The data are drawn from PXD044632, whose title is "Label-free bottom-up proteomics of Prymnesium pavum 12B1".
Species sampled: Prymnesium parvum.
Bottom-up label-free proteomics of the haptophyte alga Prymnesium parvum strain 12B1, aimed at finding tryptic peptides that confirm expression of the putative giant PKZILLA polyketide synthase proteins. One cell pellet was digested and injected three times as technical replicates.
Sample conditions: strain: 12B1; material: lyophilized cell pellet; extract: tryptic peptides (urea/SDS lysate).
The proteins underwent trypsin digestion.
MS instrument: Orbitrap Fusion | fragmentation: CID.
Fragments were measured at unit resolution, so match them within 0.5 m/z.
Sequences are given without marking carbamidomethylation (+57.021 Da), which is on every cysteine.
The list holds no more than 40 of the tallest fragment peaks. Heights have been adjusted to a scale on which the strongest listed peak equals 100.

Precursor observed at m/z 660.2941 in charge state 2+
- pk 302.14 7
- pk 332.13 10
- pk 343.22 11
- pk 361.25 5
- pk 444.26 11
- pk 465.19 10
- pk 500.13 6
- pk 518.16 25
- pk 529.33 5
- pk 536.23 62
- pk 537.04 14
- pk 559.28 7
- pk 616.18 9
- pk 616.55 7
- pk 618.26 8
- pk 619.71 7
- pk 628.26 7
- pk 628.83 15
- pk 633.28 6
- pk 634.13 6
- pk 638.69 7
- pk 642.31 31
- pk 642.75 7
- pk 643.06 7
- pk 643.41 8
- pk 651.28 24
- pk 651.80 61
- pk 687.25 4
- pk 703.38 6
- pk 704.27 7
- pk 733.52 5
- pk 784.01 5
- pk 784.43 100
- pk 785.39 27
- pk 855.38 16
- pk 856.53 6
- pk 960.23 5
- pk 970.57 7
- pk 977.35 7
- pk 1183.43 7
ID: DSFDAPAGDTPAR - 99%
Modified residues: none; Theoretical neutral mass: 1318.5790 Da; Mass error: -4.0 ppm; Matched intensity: 61%; Protein match: MHD domain-containing protein (AB1Y20_016692, A0AB34IBF9); Residues: 616-628; Taxon: Prymnesium parvum; Precursor neutral mass: 1318.574 Da; Residues the ladder does not order: D1-F3, P11-R13
Identified fragments:
784.43 y8
536.23 b5
785.39 y8 13C
518.16 b5-H2O
651.28 parent-H2O++
855.38 y9
537.04 b5 13C
444.26 y4
343.22 y3
465.19 b4
332.13 b3-H2O
616.18 y6
559.28 y5
977.35 b10
970.57 y10
704.27 b7
633.28 b6
856.53 y9 13C